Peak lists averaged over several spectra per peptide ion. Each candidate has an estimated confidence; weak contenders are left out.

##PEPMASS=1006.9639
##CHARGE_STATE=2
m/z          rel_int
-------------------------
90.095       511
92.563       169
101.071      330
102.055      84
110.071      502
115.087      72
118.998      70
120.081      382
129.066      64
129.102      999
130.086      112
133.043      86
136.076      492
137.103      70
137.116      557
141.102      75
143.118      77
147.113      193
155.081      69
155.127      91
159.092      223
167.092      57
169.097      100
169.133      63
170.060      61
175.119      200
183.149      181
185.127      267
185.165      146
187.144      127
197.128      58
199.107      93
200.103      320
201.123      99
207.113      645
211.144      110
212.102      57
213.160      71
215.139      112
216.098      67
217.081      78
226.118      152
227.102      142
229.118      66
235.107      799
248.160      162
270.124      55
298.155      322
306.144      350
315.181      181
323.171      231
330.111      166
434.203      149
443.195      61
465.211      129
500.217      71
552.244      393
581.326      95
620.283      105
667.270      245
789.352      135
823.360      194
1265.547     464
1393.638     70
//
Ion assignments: y1+ at 147.113 | y2+ at 248.160 | y4+ at 465.211 | y5+ at 552.244 | y6+ at 667.270 | y8+ at 823.360 | y12+ at 1265.547 | y13+ at 1393.638 | b2+ at 235.107 | b3+ at 306.144 | b4+ at 434.203 | b5+ at 620.283 | y1-H2O+ at 129.102 | y1-NH3+ at 130.086 | a2+ at 207.113 | int PEC at 330.111 | int PECI at 443.195 | int PECIG at 500.217 | Imm-Q at 101.071 | Imm-E at 102.055 | Imm-F at 120.081 | Imm-C(cam) at 133.043 | Imm-W at 159.092
Best hit: SFAQWKPECIGVDSGC(+57.02)TK
Confidence: confident
Could also be: none
Modifications: carbamidomethylation on C16
Molecular formula: C87H133N23O28S2
Theoretical neutral mass: 2011.9132 Da
Protein match: Kdo(2)-lipid A phosphoethanolamine 7''-transferase (eptB, P37661)
Organism: Escherichia coli
Order not shown by the fragments: S1-F2, P7-I10, G11-V12, G15-C16

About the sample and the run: Sample organism: Escherichia coli. Ions fragmented via HCD.